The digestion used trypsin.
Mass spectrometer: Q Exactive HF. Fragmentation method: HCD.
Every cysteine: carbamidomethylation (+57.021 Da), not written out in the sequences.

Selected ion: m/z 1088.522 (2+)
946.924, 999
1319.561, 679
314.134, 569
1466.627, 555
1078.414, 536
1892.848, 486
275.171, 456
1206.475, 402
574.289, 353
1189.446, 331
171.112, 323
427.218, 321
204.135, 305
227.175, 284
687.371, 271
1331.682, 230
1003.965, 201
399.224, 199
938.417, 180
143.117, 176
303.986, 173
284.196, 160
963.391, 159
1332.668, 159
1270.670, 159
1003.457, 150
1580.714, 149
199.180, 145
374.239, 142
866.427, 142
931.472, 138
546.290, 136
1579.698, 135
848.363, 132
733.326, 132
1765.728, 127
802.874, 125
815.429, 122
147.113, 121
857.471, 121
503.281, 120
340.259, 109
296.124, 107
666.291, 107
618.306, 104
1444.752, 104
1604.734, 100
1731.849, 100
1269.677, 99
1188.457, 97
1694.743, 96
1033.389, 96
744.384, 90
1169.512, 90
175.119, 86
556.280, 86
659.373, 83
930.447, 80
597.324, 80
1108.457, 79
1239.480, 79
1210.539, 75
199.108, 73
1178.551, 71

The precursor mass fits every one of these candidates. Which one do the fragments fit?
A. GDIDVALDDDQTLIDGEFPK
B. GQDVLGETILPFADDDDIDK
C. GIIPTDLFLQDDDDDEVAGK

GIIPTDLFLQDDDDDEVAGK, option C. The counts of b and y ions that match are 1 for A, 2 for B and 22 for C.

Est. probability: 99%
Fragment annotation: 946.924 y17²⁺, 1319.561 y12, 314.134 int PTD, 1466.627 y13, 1078.414 y10, 1892.848 y17, 275.171 y3, 1206.475 y11, 574.289 int PTDLF, 1189.446 y11-NH3, 171.112 b2, 427.218 int IPTD, 204.135 y2, 227.175 int II, 687.371 int PTDLFL, 1003.965 y18²⁺ isotope, 938.417 y17-NH3²⁺, 143.117 a2, 284.196 b3, 963.391 y9, 1003.457 y18²⁺, 1580.714 y14 isotope, 199.180 int II-CO, 374.239 y4, 1579.698 y14, 848.363 y8, 733.326 y7, 147.113 y1, 857.471 b8, 503.281 y5, 296.124 int PTD-H2O, 618.306 y6, 1188.457 y11-H2O, 1694.743 y15, 597.324 b6, 199.108 int PT